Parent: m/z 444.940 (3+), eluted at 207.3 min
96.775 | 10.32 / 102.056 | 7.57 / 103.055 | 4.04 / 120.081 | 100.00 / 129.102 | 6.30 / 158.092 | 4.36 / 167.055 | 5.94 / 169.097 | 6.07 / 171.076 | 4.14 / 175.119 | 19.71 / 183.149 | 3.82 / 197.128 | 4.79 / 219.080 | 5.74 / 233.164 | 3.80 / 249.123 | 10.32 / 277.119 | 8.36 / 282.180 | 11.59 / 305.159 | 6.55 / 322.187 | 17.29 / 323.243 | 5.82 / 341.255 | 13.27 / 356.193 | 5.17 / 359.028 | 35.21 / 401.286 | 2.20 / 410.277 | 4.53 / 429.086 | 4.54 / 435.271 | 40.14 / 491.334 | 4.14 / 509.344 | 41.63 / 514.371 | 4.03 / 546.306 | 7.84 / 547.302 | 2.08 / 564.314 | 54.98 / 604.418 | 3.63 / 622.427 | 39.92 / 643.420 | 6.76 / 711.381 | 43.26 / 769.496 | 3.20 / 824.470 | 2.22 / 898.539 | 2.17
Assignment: KLVPALFELFR
ID confidence: 99%
Other possibilities: none
Formula: C66H105N15O14
Theoretical neutral mass: 1331.7965 Da
Matched intensity: 82%
Bond coverage: 7 of 10
Measured neutral mass: 1331.798 Da
Order taken from the database: K1-V3, P4-A5
Ion assignments:
  102.056 immonium E
  120.081 immonium F
  158.092 y1-NH3
  169.097 internal-PA
  175.119 y1
  197.128 internal-VP
  249.123 internal-FE-CO
  277.119 internal-FE
  282.180 internal-PAL
  305.159 y2-NH3
  322.187 y2
  323.243 b3-H2O
  341.255 b3
  356.193 y5²⁺
  435.271 y3
  491.334 b5-H2O
  509.344 b5
  546.306 y4-H2O
  547.302 y4-H2O 13C
  564.314 y4
  604.418 b6-H2O
  622.427 b6
  711.381 y5
  769.496 b7
  824.470 y6
  898.539 b8

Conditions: Proteins were proteolysed with trypsin. Acquisition: HCD on Q Exactive.